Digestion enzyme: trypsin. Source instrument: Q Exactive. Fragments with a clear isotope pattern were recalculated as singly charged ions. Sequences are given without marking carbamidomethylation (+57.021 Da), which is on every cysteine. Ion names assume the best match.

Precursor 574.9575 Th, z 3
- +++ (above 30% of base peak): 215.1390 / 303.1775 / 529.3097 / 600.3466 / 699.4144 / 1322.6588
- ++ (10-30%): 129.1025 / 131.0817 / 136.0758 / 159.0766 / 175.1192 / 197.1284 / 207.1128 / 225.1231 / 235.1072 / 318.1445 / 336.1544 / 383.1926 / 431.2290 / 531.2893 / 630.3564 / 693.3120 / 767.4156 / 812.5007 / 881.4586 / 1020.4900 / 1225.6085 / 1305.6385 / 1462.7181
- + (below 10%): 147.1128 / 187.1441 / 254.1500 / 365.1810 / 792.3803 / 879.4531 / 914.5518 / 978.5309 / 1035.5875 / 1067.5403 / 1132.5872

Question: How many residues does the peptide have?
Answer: It contains 15 residues.

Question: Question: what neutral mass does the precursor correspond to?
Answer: From (m/z − 1.00728) × 3 we get 1721.851 Da.

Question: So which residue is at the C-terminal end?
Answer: R, arginine.

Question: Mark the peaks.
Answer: internal GT-CO = 131.08, internal GT = 159.08, y1 = 175.12, a2 = 215.14, b2-H2O = 225.12, y2 = 303.18, b4-H2O = 383.19, y4 = 531.29, y5 = 630.36, internal PGTWNH = 693.31, y6 = 767.42, y7 = 881.46, y8 = 1067.54, y10 = 1225.61, y11 = 1322.66, y13-H2O = 1462.72

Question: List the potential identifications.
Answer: ELGTPGTWNHVIDQR
How sure: almost certain, 99%
Alternatives: none

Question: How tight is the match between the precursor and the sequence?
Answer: With a calculated m/z of 574.9568, the error comes to +1.2 ppm.

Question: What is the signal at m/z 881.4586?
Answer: At m/z 881.4586: y7, corresponding to the last 7 residues (NHVIDQR), charge 1+.